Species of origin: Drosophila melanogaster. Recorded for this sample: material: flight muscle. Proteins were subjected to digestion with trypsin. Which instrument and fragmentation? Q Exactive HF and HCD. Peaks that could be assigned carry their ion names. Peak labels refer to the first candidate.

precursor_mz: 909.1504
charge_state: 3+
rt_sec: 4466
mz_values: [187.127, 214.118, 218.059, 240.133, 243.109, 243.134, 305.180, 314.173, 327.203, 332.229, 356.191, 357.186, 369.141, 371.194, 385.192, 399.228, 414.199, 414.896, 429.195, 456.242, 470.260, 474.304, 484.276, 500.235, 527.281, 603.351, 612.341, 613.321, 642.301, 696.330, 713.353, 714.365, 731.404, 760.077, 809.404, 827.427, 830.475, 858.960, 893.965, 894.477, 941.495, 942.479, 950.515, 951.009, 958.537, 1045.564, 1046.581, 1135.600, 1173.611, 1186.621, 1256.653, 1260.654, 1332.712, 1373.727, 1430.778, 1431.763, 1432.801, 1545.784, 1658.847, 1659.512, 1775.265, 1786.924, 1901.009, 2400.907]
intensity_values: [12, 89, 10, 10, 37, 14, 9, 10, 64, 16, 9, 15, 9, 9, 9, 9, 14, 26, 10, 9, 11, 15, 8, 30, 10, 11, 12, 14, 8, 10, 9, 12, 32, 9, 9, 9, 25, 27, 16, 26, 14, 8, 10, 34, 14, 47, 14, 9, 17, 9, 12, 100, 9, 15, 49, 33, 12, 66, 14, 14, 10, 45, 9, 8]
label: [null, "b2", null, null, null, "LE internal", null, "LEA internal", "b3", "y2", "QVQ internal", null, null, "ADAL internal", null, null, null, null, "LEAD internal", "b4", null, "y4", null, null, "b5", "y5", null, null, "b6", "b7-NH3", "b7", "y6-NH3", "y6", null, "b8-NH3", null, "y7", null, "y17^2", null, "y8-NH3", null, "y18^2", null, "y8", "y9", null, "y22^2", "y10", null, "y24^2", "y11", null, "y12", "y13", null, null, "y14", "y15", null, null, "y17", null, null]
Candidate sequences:
- NVLEADALLGAIDGISQSQVQEAAK[Carbamidomethyl]K	more likely than not